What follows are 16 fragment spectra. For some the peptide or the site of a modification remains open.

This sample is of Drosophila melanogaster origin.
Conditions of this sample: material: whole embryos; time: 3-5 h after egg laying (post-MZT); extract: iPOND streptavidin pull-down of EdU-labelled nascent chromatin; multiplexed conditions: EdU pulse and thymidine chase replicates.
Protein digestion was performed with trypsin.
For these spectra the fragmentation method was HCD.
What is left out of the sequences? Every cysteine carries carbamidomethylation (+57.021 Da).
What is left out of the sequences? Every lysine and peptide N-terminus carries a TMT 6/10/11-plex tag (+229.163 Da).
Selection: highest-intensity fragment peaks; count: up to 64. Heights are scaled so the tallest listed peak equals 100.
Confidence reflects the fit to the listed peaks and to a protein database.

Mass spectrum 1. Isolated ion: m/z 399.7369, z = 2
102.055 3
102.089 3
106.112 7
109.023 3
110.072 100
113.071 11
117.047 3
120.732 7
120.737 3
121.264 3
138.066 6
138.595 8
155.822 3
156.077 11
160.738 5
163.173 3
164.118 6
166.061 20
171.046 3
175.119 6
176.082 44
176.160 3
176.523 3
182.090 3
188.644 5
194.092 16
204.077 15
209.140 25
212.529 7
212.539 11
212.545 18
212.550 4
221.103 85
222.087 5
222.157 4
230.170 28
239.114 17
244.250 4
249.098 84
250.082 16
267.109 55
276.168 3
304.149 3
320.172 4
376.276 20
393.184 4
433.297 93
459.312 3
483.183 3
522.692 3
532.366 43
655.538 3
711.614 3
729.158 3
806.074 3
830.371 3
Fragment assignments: none
Possible peptides: no reliable match

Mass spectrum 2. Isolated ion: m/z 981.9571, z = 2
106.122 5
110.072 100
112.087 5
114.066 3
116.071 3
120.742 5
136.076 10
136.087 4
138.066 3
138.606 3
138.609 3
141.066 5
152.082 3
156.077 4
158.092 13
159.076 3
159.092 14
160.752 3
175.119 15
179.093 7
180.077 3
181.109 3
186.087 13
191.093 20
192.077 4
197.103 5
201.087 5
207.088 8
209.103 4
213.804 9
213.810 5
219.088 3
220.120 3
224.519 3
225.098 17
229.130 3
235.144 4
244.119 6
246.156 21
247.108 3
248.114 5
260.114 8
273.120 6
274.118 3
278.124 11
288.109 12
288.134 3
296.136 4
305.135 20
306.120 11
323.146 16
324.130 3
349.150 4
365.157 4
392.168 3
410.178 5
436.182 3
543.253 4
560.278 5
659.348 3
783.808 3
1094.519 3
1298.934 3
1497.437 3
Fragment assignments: none
Possible peptides: not identified

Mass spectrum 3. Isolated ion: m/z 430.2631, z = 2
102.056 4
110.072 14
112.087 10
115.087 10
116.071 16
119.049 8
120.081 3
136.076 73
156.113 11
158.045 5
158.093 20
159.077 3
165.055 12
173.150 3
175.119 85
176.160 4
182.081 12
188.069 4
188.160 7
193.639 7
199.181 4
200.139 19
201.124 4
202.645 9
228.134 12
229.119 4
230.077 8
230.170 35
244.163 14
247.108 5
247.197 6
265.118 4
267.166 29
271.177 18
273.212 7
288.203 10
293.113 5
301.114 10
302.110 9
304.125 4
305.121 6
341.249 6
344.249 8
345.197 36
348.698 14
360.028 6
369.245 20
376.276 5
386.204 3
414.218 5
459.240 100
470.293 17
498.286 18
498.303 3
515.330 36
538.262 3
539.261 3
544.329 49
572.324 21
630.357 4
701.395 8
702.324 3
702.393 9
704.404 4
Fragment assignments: none
Possible peptides: unidentified

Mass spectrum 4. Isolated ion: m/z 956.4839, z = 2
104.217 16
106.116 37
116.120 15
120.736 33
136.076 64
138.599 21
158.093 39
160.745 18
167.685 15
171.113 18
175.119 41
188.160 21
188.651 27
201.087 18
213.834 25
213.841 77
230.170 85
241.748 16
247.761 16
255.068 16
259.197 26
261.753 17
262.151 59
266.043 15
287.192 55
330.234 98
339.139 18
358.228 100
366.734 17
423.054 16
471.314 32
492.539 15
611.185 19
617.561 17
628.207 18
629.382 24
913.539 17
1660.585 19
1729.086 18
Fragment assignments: none
Possible peptides: no reliable match

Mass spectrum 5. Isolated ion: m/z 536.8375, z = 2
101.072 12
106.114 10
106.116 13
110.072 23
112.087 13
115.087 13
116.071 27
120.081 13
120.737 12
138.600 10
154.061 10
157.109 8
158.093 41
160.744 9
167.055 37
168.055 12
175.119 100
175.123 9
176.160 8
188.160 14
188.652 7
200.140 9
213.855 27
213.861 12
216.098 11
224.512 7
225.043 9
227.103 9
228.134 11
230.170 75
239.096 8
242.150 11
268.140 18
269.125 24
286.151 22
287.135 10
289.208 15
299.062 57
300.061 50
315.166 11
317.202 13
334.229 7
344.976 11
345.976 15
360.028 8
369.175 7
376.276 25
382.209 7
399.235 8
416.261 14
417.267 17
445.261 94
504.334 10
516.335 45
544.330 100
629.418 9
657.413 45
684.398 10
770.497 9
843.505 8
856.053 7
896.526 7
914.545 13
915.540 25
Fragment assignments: 175.119 [y1], 416.261 [y3], 317.202 [b1], 445.261 [b2], 544.330 [b3], 657.413 [b4], 770.497 [b5], 157.109 [y1-H2O], 158.093 [y1-NH3], 286.151 [y2-NH3], 399.235 [y3-NH3], 289.208 [a1], 417.267 [a2], 516.335 [a3], 629.418 [a4], 101.072 [imm Q], 112.087 [imm R-NH3], 230.170 [tag ion]
Possible peptides:
  SQVILQR [65%]

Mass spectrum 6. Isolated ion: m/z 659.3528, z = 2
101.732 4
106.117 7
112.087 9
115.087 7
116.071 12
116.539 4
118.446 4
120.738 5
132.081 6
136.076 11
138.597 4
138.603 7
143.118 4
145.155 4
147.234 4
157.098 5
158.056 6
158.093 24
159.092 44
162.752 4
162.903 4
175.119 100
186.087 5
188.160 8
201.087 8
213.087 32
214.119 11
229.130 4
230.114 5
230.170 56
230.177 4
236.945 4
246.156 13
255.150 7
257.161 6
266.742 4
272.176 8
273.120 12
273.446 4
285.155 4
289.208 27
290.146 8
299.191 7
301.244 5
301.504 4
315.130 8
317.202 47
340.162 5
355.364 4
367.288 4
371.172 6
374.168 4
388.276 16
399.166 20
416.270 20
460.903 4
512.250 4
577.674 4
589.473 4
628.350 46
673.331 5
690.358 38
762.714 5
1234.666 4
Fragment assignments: 175.119 [y1], 290.146 [y2], 690.358 [y5], 317.202 [b1], 416.270 [b2], 628.350 [b4], 158.093 [y1-NH3], 273.120 [y2-NH3], 374.168 [y3-NH3], 673.331 [y5-NH3], 289.208 [a1], 388.276 [a2], 213.087 [int. PD], 399.166 [int. PDW], 512.250 [int. PDWL], 112.087 [imm R-NH3], 159.092 [imm W], 230.170 [tag ion]
Possible peptides:
  SVPDWLTDR [70%]

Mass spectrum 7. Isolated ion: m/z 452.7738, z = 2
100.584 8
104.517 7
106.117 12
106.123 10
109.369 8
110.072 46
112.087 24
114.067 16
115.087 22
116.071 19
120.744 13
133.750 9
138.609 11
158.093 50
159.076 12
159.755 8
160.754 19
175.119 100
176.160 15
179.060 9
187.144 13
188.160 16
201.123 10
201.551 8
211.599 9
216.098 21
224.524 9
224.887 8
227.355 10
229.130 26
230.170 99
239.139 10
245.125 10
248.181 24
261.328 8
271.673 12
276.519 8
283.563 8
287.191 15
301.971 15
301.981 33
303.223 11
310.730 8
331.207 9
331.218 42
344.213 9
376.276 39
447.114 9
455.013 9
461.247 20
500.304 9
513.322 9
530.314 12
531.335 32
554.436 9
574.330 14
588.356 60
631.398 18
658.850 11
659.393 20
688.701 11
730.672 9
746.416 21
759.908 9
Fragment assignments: 175.119 [y1], 461.247 [y5], 574.330 [y6], 331.218 [b1], 531.335 [b3], 588.356 [b4], 659.393 [b5], 158.093 [y1-NH3], 229.130 [y2-NH3], 513.322 [b3-H2O], 303.223 [a1], 631.398 [a5], 216.098 [int. SGA], 112.087 [imm R-NH3], 230.170 [tag ion]
Possible peptides:
  TISGAAR [90%]
Theoretical neutral mass: 903.5341 Da
Mass error: -1.1 ppm
Cleavages seen: 6 of 6
Species: Drosophila melanogaster

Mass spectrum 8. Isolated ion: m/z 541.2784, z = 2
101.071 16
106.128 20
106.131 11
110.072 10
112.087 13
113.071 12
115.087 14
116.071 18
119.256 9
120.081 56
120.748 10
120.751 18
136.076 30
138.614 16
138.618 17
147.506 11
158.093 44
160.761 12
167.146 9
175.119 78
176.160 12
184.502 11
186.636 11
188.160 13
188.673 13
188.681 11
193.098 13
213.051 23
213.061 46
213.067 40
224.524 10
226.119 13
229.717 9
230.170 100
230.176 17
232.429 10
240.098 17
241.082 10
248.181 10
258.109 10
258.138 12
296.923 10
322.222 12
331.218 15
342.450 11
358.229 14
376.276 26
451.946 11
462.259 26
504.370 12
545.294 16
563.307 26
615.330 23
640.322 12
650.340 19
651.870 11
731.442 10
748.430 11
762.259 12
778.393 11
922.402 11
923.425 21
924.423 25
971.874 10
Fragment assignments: 175.119 [y1], 331.218 [b1], 462.259 [b2], 563.307 [b3], 650.340 [b4], 778.393 [b5], 158.093 [y1-NH3], 545.294 [b3-H2O], 101.071 [imm Q], 112.087 [imm R-NH3], 230.170 [tag ion]
Possible peptides:
  TMTSQER [85%]
Theoretical neutral mass: 1080.5436 Da
Mass error: -1.3 ppm
Cleavages seen: 6 of 6

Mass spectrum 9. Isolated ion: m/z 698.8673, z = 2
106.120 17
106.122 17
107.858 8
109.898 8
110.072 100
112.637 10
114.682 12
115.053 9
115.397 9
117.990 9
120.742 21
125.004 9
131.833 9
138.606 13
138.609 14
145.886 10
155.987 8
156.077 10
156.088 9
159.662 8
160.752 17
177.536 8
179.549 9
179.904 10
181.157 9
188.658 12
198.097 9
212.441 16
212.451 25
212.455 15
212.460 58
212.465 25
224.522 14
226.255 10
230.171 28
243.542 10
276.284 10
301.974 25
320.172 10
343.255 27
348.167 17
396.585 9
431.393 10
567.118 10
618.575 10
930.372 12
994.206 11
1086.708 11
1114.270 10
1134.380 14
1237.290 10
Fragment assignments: none
Possible peptides: unknown

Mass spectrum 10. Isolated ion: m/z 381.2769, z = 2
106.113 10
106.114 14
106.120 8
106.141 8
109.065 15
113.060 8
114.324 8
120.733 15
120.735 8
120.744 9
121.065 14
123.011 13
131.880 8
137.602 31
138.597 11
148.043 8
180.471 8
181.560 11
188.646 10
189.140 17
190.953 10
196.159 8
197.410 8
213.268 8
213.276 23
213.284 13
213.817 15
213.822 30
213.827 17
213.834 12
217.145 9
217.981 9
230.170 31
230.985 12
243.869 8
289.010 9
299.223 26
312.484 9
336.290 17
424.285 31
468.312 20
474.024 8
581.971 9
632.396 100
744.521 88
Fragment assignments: none
Possible peptides: no peptide assigned

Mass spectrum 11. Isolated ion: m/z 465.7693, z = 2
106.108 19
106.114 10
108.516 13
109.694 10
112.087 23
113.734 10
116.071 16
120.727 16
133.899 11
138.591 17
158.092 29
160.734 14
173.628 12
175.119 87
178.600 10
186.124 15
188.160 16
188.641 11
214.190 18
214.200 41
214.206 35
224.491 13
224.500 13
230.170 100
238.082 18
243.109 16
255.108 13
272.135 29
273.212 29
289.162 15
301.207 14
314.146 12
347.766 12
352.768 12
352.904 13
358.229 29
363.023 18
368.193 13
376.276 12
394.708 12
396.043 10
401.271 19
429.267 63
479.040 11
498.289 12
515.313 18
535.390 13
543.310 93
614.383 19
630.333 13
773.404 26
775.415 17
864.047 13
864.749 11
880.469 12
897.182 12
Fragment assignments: 175.119 [y1], 289.162 [y2], 630.333 [y6], 301.207 [b1], 358.229 [b2], 429.267 [b3], 543.310 [b4], 158.092 [y1-NH3], 272.135 [y2-NH3], 273.212 [a1], 401.271 [a3], 515.313 [a4], 243.109 [int. GAN], 112.087 [imm R-NH3], 230.170 [tag ion]
Possible peptides:
  AGANVNR [80%]

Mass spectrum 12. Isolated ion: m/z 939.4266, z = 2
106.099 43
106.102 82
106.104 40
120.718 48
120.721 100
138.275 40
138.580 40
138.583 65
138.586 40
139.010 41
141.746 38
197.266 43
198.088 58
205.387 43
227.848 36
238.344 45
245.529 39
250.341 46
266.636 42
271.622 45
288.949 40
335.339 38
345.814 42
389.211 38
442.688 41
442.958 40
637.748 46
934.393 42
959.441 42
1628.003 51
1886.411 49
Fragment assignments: none
Possible peptides: not identified

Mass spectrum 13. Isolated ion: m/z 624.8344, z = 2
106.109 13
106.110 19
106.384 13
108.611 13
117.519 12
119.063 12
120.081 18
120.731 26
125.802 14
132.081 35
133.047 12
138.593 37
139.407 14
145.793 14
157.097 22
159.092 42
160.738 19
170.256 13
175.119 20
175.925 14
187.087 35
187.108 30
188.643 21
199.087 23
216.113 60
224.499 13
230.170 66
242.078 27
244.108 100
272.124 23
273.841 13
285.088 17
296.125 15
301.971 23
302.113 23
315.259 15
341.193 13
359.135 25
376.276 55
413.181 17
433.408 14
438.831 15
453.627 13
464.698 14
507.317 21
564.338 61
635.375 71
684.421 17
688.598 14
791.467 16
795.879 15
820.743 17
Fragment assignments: none
Possible peptides: unidentified

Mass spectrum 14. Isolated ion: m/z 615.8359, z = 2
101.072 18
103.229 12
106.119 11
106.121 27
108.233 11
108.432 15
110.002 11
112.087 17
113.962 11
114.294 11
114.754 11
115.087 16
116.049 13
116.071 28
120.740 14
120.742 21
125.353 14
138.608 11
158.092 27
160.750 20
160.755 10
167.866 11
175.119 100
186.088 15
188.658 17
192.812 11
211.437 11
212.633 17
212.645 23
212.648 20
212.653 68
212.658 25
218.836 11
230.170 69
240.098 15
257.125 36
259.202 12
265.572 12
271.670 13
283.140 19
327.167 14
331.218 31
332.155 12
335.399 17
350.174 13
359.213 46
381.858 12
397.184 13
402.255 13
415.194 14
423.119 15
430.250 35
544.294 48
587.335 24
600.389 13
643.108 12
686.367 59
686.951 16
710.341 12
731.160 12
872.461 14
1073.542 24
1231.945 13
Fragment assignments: 175.119 [y1], 872.461 [y8], 359.213 [b1], 430.250 [b2], 544.294 [b3], 686.367 [b5], 158.092 [y1-NH3], 415.194 [y3-NH3], 331.218 [a1], 402.255 [a2], 257.125 [int. ANA], 101.072 [imm Q], 112.087 [imm R-NH3], 230.170 [tag ion]
Possible peptides:
  EANAAIQER [60%]

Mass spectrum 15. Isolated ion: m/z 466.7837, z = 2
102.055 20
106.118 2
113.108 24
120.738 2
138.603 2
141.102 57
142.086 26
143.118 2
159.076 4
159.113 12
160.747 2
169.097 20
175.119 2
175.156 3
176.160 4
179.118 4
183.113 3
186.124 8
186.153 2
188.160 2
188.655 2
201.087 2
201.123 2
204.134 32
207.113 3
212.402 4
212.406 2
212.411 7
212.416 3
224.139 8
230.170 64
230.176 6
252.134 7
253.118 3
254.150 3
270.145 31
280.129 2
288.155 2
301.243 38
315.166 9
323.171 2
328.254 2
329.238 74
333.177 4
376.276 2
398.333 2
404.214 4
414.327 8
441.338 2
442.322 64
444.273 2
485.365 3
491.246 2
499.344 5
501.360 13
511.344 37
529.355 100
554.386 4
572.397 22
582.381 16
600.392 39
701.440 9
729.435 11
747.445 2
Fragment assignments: none
Possible peptides: no reliable match

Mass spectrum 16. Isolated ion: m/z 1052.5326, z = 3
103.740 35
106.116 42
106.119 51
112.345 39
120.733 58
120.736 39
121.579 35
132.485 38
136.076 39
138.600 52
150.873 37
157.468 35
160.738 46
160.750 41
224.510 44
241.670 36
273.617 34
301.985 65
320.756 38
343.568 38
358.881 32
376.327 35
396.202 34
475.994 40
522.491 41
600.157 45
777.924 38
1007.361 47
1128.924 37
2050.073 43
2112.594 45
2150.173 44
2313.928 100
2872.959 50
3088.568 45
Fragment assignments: none
Possible peptides: not identified